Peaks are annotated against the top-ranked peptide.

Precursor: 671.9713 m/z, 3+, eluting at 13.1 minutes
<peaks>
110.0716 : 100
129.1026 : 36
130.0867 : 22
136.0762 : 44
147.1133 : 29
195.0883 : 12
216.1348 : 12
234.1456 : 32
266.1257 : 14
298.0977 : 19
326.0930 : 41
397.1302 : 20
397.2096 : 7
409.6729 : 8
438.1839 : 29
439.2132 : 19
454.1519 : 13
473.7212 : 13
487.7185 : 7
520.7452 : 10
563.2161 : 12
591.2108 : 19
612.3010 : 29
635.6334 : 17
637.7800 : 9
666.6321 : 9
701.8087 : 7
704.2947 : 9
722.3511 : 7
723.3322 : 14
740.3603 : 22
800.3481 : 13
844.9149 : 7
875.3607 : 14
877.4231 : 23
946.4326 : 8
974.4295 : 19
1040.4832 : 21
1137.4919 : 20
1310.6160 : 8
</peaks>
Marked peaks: 110.07: imm H, 129.10: y1-18, 130.09: y1-17, 136.08: imm Y, 147.11: y1, 195.09: internal-GH, 216.13: y2-18, 234.15: y2, 266.13: internal-HQ, 298.10: a2, 326.09: b2, 397.13: b3, 397.21: y3, 409.67: b7(2+), 438.18: b8(2+), 439.21: y8(2+), 454.15: b4, 487.72: b9(2+), 520.75: y9(2+), 563.22: a5, 591.21: b5, 612.30: y6, 637.78: b11(2+), 701.81: b12(2+), 704.29: b6, 722.35: y7-18, 723.33: y7-17, 740.36: y7, 800.35: b15-18(2+), 844.91: y16(2+), 875.36: b8, 877.42: y8, 946.43: a9, 974.43: b9, 1040.48: y9, 1137.49: b10, 1310.62: y12
Call: (+27.99)-C(+57.02)HAGHLNGVYHQGGTYSK
ID confidence: probable, 90%
Monoisotopic mass: 2012.8911 Da
Precursor mass error: +0.5 ppm
Cleavages seen: 14 of 17
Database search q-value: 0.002
Protein match: Fibrinogen gamma chain (Fgg, Q8VCM7)
Observed mass: 2012.892 Da
Order not fixed by the main ion series: C1-H2, G13-T15

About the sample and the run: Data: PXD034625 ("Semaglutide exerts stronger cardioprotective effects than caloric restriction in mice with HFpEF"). The specimen is from Mus musculus. Digestion: trypsin. Peptide fragmentation: HCD.